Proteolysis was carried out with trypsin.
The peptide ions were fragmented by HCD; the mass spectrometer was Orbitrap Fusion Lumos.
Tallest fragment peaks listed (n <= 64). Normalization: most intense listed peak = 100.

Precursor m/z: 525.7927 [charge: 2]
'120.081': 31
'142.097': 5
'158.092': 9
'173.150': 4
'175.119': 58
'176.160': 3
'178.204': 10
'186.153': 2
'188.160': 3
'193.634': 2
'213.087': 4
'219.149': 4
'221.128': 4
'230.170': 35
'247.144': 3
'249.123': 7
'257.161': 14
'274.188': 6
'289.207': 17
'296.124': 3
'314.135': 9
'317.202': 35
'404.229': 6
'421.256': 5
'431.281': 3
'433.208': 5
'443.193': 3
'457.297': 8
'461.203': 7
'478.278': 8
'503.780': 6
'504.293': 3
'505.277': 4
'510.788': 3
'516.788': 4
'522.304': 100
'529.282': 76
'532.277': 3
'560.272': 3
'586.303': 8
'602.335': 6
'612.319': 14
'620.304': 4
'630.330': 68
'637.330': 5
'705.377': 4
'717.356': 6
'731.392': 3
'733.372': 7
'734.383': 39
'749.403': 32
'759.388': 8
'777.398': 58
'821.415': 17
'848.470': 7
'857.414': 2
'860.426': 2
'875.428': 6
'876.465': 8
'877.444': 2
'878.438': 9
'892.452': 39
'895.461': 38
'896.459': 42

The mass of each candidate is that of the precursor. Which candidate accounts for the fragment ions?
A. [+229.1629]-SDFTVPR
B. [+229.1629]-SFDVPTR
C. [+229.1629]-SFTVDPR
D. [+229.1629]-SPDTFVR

Result: D, [+229.1629]-SPDTFVR.

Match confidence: 99%
Marked peaks:
120.08: F immonium
158.09: y1-NH3
175.12: y1
213.09: int PD
219.15: int FV-CO
221.13: int TF-CO
230.17: tag ion
247.14: int FV
249.12: int TF
257.16: y2-NH3
274.19: y2
289.21: a1
296.12: int PDT-H2O
314.14: int PDT
317.20: b1
404.23: y3-NH3
421.26: y3
461.20: int PDTF
504.29: y4-H2O
505.28: y4-NH3
516.79: precursor-H2O²⁺
522.30: y4
529.28: b3
560.27: int PDTFV
602.34: a4
612.32: b4-H2O
620.30: y5-NH3
630.33: b4
637.33: y5
717.36: y6-NH3
734.38: y6
749.40: a5
759.39: b5-H2O
777.40: b5
848.47: a6
876.47: b6